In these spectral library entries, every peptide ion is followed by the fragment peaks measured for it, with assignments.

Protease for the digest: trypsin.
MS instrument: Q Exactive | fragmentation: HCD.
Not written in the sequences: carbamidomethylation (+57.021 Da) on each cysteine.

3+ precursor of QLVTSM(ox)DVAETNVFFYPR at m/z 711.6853
```
> 101.072 23 "a1"
> 102.056 13 "E immonium"
> 110.072 14
> 120.081 62 "F immonium"
> 129.103 14
> 136.076 44 "Y immonium"
> 173.129 11 "internal VT-CO"
> 175.119 25 "y1"
> 187.145 19
> 197.129 14
> 201.087 14 "internal AE"
> 201.123 17 "internal VT"
> 214.156 16 "a2"
> 216.099 17 "internal TN"
> 242.150 18 "b2"
> 244.131 12
> 244.165 13
> 272.172 28 "y2"
> 288.203 13
> 435.238 25 "y3"
> 451.150 13 "internal TSM(ox)D"
> 519.253 16
> 558.338 14
> 582.305 38 "y4"
> 632.339 14
> 694.341 13
> 729.374 100 "y5"
> 773.339 12
> 791.358 26 "b7"
> 828.443 24 "y6"
> 829.459 12
> 847.432 17
> 872.420 12 "b8-H2O"
> 890.435 20 "b8"
> 942.484 23 "y7"
> 948.478 29
> 1043.539 24 "y8"
> 1155.538 13 "y9-NH3"
> 1172.573 13 "y9"
> 1243.616 21 "y10"
```
Conf.: very strong

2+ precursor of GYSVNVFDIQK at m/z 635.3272
```
> 120.081 5 "F immonium"
> 129.102 5 "y1-H2O"
> 130.087 4 "y1-NH3"
> 136.076 51 "Y immonium"
> 141.102 6
> 147.113 13 "y1"
> 159.113 33 "internal SV-CO"
> 169.098 4 "internal SV-H2O"
> 186.124 10 "internal VN-CO"
> 187.108 11 "internal SV"
> 193.098 100 "a2"
> 214.119 16 "internal VN"
> 221.093 45 "b2"
> 242.150 6 "internal IQ"
> 257.161 7 "y2-H2O"
> 258.145 16 "y2-NH3"
> 263.102 5 "internal FD"
> 275.172 19 "y2"
> 290.114 45 "b3-H2O"
> 301.152 11 "internal SVN"
> 301.497 4
> 308.125 32 "b3"
> 361.188 13 "internal NVF"
> 362.173 5 "internal VFD"
> 376.188 5 "internal FDI"
> 388.256 22 "y3"
> 389.183 11 "b4-H2O"
> 400.220 6 "internal SVNV"
> 458.201 6
> 476.213 18 "internal NVFD"
> 503.285 20 "y4"
> 504.214 6 "b5-NH3"
> 589.299 8
> 650.352 60 "y5"
> 749.421 27 "y6"
> 846.443 9 "y7-NH3"
> 863.463 73 "y7"
> 962.531 18 "y8"
> 963.551 8
> 1049.566 32 "y9"
```
Conf.: very strong